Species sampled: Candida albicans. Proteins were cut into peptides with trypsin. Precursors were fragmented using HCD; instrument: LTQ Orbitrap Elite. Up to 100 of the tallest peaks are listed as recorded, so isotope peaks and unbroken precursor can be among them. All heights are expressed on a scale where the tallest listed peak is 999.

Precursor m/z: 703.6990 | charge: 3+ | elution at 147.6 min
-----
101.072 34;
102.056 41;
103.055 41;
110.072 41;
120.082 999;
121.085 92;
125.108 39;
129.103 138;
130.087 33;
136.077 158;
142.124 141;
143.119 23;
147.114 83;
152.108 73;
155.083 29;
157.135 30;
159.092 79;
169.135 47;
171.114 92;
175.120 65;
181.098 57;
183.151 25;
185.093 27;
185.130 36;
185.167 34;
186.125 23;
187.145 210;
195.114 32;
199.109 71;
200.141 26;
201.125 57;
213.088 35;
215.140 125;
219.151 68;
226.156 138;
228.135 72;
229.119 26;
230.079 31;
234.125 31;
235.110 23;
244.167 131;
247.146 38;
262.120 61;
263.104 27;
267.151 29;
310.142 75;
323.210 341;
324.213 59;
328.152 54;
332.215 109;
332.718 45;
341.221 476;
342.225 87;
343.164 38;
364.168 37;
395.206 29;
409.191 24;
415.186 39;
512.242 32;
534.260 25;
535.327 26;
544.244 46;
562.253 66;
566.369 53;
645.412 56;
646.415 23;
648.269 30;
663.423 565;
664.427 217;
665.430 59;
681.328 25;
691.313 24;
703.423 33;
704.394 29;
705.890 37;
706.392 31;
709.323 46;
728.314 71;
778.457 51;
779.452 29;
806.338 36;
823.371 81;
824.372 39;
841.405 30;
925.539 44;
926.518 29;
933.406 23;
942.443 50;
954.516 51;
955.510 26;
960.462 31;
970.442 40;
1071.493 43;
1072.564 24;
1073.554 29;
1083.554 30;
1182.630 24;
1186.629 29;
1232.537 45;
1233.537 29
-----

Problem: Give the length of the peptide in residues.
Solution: The peptide has 18 residues.

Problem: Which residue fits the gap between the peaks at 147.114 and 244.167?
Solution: It works out to 97.053, which fits proline (P) (residue mass 97.053).

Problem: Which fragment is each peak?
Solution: 120.08 imm. F; 663.42 y6; 341.22 y3; 323.21 y3-H2O; 664.43 y6 iso1; 187.15 a2; 129.10 y1-H2O; 226.16 y2-H2O; 244.17 y2; 215.14 b2; 332.22 y6++; 171.11 y3++; 121.09 imm. F iso1; 342.23 y3 iso1; 147.11 y1; 310.14 internal-DPP; 199.11 internal-TP; 562.25 internal-PTESF; 262.12 internal-FN; 665.43 y6 iso2; 324.21 y3-H2O iso1; 181.10 internal-TP-H2O; 328.15 internal-PTE; 566.37 y5; 778.46 y7; 709.32 internal-PTESFF; 332.72 y6++ iso1; 102.06 imm. E; 415.19 internal-PTES; 213.09 internal-DP; 130.09 y1-NH3; 195.11 internal-PP; 234.13 internal-FN-CO; 1186.63 y10; 185.09 internal-DP-CO; 263.10 internal-FD; 409.19 internal-FFN; 235.11 internal-SF

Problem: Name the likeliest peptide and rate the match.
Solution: LTPTESFFNFFDPPKPPK
Chance of being right: 99%